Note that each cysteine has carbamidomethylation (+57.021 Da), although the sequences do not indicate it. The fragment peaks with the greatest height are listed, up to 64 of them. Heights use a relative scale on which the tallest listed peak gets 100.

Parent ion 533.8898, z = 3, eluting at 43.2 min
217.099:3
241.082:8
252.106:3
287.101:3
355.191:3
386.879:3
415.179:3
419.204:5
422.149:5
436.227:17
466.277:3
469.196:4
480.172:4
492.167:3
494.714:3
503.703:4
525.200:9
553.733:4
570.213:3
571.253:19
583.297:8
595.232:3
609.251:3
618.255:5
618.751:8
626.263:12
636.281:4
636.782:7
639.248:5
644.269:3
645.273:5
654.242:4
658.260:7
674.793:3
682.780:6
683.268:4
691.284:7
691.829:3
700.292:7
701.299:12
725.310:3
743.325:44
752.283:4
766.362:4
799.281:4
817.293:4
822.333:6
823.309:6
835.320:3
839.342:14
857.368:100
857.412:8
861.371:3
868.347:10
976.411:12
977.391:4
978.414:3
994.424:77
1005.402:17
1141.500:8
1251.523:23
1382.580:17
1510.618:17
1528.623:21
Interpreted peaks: 436.23 is y3 | 583.30 is y4 | 743.33 is y5 | 857.37 is y6 | 994.42 is y7 | 1141.50 is y8 | 571.25 is y8 2+ | 700.29 is y10 2+ | 1528.62 is y11 | 419.20 is y3-NH3 | 977.39 is y7-NH3 | 691.28 is y10-H2O 2+ | 1510.62 is y11-H2O | 252.11 is internal HN | 422.15 is internal NCF
Top candidate: AEEEFHNCFNFR - very high
PTMs: only the fixed ones | Formula: C70H94N20O22S | Theoretical neutral mass: 1598.6572 Da | Error: -6.0 ppm | Explained intensity: 54% | Source protein: Alpha-2-macroglobulin-like isoform X1 (LOC113058412, A0A6P6LBY7) | Precursor neutral mass: 1598.648 Da | Residues the ladder does not order: N10-R12

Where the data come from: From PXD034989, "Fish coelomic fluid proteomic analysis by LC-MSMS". Digestion: trypsin. Mass spectrometer: timsTOF Pro.